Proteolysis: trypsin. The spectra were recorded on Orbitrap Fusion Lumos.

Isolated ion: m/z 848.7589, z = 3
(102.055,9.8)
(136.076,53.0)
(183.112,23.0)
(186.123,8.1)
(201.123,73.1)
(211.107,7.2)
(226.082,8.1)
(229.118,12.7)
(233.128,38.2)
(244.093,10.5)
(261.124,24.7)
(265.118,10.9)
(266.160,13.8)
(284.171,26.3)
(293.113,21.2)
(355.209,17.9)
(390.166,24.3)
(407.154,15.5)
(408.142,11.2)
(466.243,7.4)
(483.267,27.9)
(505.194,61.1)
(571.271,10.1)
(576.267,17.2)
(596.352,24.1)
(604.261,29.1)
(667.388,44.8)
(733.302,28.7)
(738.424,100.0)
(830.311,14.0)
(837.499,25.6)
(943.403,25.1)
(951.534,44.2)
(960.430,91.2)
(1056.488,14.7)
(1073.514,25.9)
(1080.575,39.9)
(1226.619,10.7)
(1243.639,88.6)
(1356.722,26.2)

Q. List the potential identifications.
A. EVPYEDVENLIYENVAAIQAHK
Confidence: confident
Other candidates: none found

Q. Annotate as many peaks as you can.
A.
738.424	y7
1243.639	y11
201.123	a2
505.194	PYED internal
136.076	immonium Y
667.388	y6
951.534	y9
1080.575	y10
233.128	PY-CO internal
604.261	PYEDV internal
733.302	b6
483.267	y4
284.171	y2
1356.722	y12
837.499	y8
943.403	b8-H2O
261.124	PY internal
390.166	PYE internal
596.352	y5
293.113	YE internal
355.209	y3
407.154	YEN internal
266.160	y2-H2O
229.118	b2
408.142	YED internal
265.118	YE-CO internal
1226.619	y11-NH3
244.093	EN internal
102.055	a1
226.082	EN-H2O internal
466.243	y4-NH3
211.107	b2-H2O

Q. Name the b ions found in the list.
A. b2 and b6.